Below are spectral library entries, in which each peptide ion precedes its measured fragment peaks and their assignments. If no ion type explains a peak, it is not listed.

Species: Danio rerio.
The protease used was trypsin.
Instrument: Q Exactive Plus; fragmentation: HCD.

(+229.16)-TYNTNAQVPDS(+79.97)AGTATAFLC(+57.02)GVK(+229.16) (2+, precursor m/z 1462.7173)
230.17 0.267 "whole tag"
303.22 0.026 "a1"
331.22 0.117 "b1"
376.27 0.434 "y1"
466.28 0.027 "a2"
475.34 0.060 "y2"
494.28 0.104 "b2"
532.36 0.237 "y3"
580.33 0.017 "a3"
608.32 0.148 "b3"
681.37 0.034 "a4"
692.39 0.246 "y4"
709.37 0.116 "b4"
795.42 0.028 "a5"
805.40 0.016 "b5-H2O"
805.48 0.167 "y5"
823.41 0.223 "b5"
853.44 0.016 "y15-H3PO4^2"
866.45 0.059 "a6"
894.45 0.253 "b6"
952.55 0.140 "y6"
994.51 0.098 "a7"
1004.49 0.039 "b7-H2O"
1005.48 0.060 "b7-NH3"
1022.51 0.777 "b7"
1023.58 0.046 "y7"
1093.58 0.099 "a8"
1103.57 0.061 "b8-H2O"
1104.55 0.098 "b8-NH3"
1121.57 1.000 "b8"
1124.63 0.084 "y8"
1195.67 0.074 "y9"
1296.71 0.030 "y10"
1316.64 0.015 "b10-NH3"
1333.65 0.106 "b10"
1353.73 0.089 "y11"
1402.68 0.044 "b11-H3PO4"
1413.72 0.645 "p-H3PO4^2"
1424.77 0.091 "y12"
1453.71 0.055 "p-H2O^2"
1473.72 0.022 "b12-H3PO4"
1474.71 0.024 "b12-H3PO4+i"
1493.79 0.094 "y13-H3PO4"
1591.78 0.046 "y13"
1705.87 0.326 "y15-H3PO4"
1785.85 0.020 "y15-H2O"
1803.85 0.107 "y15"
Match confidence: 0.99

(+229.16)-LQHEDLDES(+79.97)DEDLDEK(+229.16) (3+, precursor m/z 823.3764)
102.06 0.049 "immonium E"
110.07 0.133 "immonium H"
201.12 0.056 "DL-CO internal"
229.12 0.048 "DL internal"
230.17 0.288 "whole tag"
245.08 0.074 "ED internal"
304.69 0.138 "b3^2"
343.25 0.091 "b1"
369.21 0.197 "b4^2"
376.27 0.427 "y1"
382.13 0.027 "HED internal"
417.72 0.027 "b5-H2O^2"
426.72 1.000 "b5^2"
471.31 0.305 "b2"
483.27 0.164 "b6^2"
487.31 0.099 "y2-H2O"
505.32 0.643 "y2"
531.77 0.085 "b7-H2O^2"
540.78 0.770 "b7^2"
580.38 0.058 "a3"
596.29 0.038 "b8-H2O^2"
602.33 0.044 "y3-H2O"
605.30 0.152 "b8^2"
608.37 0.219 "b3"
620.34 0.830 "y3"
639.81 0.100 "b9-H3PO4^2"
697.32 0.356 "b10-H3PO4^2"
709.42 0.028 "a4"
733.43 0.433 "y4"
737.41 0.150 "b4"
746.31 0.037 "b10^2"
761.84 0.182 "b11-H3PO4^2"
790.71 0.162 "p-H3PO4^3"
819.36 0.491 "b12-H3PO4^2"
830.44 0.031 "y5-H2O"
848.45 0.356 "y5"
852.44 0.278 "b5"
868.35 0.061 "b12^2"
875.90 0.044 "b13-H3PO4^2"
933.41 0.073 "b14-H3PO4^2"
959.49 0.098 "y6-H2O"
965.53 0.129 "b6"
977.50 0.120 "y6"
1080.55 0.227 "b7"
1092.52 0.067 "y7"
1161.54 0.088 "y8-H3PO4"
1209.59 0.033 "b8"
1290.59 0.078 "y9-H3PO4"
1405.61 0.086 "y10-H3PO4"
Match confidence: 0.99

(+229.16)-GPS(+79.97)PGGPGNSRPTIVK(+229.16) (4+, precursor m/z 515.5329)
155.08 0.105 "PG internal"
212.10 0.041 "PGG internal"
230.17 0.194 "whole tag"
269.12 0.021 "PGN internal"
287.19 0.150 "b1"
376.27 0.283 "y1"
415.20 0.029 "GNSR internal"
433.26 0.386 "y10^3"
453.26 0.519 "b3-H3PO4"
471.28 0.033 "y12^3"
475.34 0.190 "y2"
503.63 0.020 "y13^3"
503.96 0.027 "y13^3+i"
512.26 0.028 "PGNSR internal"
550.32 0.027 "b4-H3PO4"
551.24 0.128 "b3"
563.35 0.026 "y8-H2O^2"
572.35 0.283 "y8^2"
588.43 0.035 "y3"
591.86 0.022 "y9-H2O^2"
592.35 0.060 "y9-NH3^2"
600.87 1.000 "y9^2"
607.34 0.184 "b5-H3PO4"
640.88 0.063 "y10-NH3^2"
649.39 0.920 "y10^2"
664.36 0.371 "b6-H3PO4"
677.90 0.256 "y11^2"
687.36 0.029 "b13-H3PO4^2"
689.47 0.034 "y4"
697.90 0.022 "y12-NH3^2"
705.31 0.042 "b5"
706.41 0.414 "y12^2"
762.34 0.082 "b6"
786.53 0.162 "y5"
Match confidence: 0.99